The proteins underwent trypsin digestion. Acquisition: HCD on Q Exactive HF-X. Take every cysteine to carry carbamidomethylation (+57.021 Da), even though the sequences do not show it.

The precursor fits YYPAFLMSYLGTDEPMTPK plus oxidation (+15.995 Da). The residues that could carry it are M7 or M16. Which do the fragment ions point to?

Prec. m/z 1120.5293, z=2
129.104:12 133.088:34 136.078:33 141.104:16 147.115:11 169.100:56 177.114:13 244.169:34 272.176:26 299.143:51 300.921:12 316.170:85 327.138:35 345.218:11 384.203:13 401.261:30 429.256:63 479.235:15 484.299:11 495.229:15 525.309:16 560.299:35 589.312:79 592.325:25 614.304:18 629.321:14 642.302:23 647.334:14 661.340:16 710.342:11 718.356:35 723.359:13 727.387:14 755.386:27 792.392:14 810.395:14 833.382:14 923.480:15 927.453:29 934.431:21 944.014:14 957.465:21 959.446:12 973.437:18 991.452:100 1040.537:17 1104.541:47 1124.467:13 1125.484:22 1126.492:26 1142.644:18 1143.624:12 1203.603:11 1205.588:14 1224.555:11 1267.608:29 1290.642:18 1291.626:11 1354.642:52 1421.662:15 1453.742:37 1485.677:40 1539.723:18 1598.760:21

The modification lies on M16, hence YYPAFLMSYLGTDEPM[+15.9949]TPK. What is seen for y5 at 589.312, y9 at 991.452 and y12 at 1354.642 fits M16 and does not fit M7.

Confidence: 0.90
Assignments: y1-H2O 129.104, imm Y 136.078, PA-CO internal 141.104, y1 147.115, PA internal 169.100, y2 244.169, a2 299.143, PAF internal 316.170, b2 327.138, y3 345.218, PAFL internal 429.256, YPAF internal 479.235, b4 495.229, y5-CH4SO 525.309, PAFLM internal 560.299, y5 589.312, a5 614.304, b5 642.302, PAFLMS internal 647.334, y6 718.356, a6 727.387, b6 755.386, y7 833.382, y9-CH4SO 927.453, y8 934.431, y17++ 957.465, y9-H2O 973.437, y9 991.452, y10-CH4SO 1040.537, y10 1104.541, y11-CH4SO 1203.603, y11 1267.608, y12-CH4SO 1290.642, y12 1354.642, y13 1485.677, y14 1598.760